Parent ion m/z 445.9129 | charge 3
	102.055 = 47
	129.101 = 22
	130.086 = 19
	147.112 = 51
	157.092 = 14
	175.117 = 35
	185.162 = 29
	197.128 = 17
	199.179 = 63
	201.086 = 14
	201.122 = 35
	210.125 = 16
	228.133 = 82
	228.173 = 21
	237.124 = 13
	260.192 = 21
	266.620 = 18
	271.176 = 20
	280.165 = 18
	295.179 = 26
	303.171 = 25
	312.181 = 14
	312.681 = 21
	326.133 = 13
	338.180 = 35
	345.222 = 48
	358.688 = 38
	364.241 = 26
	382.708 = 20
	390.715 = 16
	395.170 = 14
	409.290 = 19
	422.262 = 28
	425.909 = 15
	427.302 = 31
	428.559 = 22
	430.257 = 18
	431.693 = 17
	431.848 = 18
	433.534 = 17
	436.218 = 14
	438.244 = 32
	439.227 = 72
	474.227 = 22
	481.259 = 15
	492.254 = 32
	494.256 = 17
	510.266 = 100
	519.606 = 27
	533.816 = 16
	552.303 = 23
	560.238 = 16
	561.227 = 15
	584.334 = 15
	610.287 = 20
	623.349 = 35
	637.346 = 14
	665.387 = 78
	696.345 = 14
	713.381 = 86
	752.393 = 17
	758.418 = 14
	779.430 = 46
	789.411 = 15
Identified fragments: imm E 102.055 | y1 175.117 | b2 271.176 | y5-H2O^2+ 303.171 | y5^2+ 312.181 | y2 338.180 | y3 439.227 | y4-H2O 492.254 | y4 510.266 | b5 584.334 | y5 623.349 | b6-NH3 696.345 | b6 713.381 | y6 752.393
First choice: [+43.0058]-VKLEAEIATYR
Estimated confidence: low, 50%
Next best: VK[+43.0058]LEAEIATYR (very low, 35%); something else (very low, 15%)
Same sequence; the site is what is uncertain.
Protein's organism: Homo sapiens

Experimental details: Sample source (organism): Homo sapiens. Proteomic effects of CRISPR/Cas9-mediated POR knockdown in the human hepatic cell line HepaRG were studied. Two independent POR knockdown lines were compared with a vector control line using label-free LC-MS/MS, with three biological replicates each. Sample details: strain: HepaRG; material: differentiated HepaRG cells. The peptides come from proteins digested with trypsin. The mass spectrometer used for acquisition was 6550 iFunnel Q-TOF LC/MS.